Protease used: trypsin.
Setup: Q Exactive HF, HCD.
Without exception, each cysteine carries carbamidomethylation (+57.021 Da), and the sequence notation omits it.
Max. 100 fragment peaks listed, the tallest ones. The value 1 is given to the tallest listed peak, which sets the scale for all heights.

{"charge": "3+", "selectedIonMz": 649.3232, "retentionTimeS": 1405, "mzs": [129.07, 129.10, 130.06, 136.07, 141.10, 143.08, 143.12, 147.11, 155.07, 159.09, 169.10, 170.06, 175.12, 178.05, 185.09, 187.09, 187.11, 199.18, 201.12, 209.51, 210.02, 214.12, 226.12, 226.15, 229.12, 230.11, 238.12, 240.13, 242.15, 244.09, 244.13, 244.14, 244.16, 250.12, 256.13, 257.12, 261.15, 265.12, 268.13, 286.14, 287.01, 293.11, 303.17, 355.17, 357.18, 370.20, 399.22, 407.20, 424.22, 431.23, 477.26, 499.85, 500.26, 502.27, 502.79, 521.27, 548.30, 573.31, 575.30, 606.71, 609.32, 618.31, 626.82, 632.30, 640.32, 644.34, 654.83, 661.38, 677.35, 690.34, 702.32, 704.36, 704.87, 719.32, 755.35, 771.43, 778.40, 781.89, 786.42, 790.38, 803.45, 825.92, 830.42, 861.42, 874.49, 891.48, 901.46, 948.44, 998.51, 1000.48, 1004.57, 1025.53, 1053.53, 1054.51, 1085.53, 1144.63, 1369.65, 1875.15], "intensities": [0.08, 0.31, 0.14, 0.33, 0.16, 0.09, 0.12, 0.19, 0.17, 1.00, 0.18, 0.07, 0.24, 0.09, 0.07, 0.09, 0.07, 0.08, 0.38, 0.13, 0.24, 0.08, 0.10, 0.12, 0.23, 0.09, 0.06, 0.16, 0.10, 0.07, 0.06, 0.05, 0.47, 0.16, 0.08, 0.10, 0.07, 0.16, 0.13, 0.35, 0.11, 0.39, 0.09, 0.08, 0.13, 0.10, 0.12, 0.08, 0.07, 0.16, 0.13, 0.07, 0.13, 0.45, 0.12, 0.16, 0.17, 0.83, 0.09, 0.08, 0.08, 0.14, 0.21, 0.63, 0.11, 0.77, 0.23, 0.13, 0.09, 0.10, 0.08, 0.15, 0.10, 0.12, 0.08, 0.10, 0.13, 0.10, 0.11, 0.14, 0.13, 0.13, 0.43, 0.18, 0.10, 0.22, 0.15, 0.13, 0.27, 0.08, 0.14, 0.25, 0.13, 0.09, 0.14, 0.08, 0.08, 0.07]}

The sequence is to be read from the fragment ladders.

Precursor (3+) at m/z 649.3232: neutral mass 1944.948 Da.

y ions, from the C-terminus, starting at water plus a proton (19.018):
y1 175.12: +156.10 = R
y2 303.17: +128.05 = Q
y3 431.23: +128.06 = Q
y4 502.27: +71.04 = A
y5 573.31: +71.04 = A
y6 644.34: +71.03 = A
y7 830.42: +186.08 = W
y8 901.46: +71.04 = A
y9 998.51: +97.05 = P
y10 1085.53: +87.02 = S
Spacing between the final y ion and MH+: 860.43 = a gap, not read here

With a proton (1.007) as the starting point, the b ladder from the N-terminus reads:
b2 229.12: +228.11 = a gap, perhaps D + L/I, or E + V, or M + P
b3 286.14: +57.02 = G
b4 357.18: +71.04 = A
b? 719.32: +362.14 = a gap, not read here
b? 790.38: +71.06 = A
b? 861.42: +71.04 = A
b? 948.44: +87.02 = S

These steps get as far as <228.11>GA<362.14>AASPAWAAAQQR, leaving the gaps open.

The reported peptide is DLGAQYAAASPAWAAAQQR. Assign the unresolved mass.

DL accounts for the 228.11 gap (calc. 228.111).
QYA accounts for the 362.14 gap (calc. 362.159).
The peptide's calculated mass is 1944.944 Da.

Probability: 0.99
Identified fragments: 136.07 Imm-Y, 159.09 Imm-W, 175.12 y1, 201.12 a2, 214.12 int AAA, 229.12 b2, 230.11 int AAS, 238.12 int ASP-H2O, 242.15 int LGA, 256.13 int ASP, 257.12 int GAQ, 268.13 b3-H2O, 286.14 b3, 303.17 y2, 355.17 int PAW, 357.18 b4, 407.20 y7-NH3^2, 431.23 y3, 502.27 y4, 573.31 y5, 644.34 y6, 719.32 b7, 790.38 b8, 830.42 y7, 861.42 b9, 901.46 y8, 948.44 b10, 998.51 y9, 1085.53 y10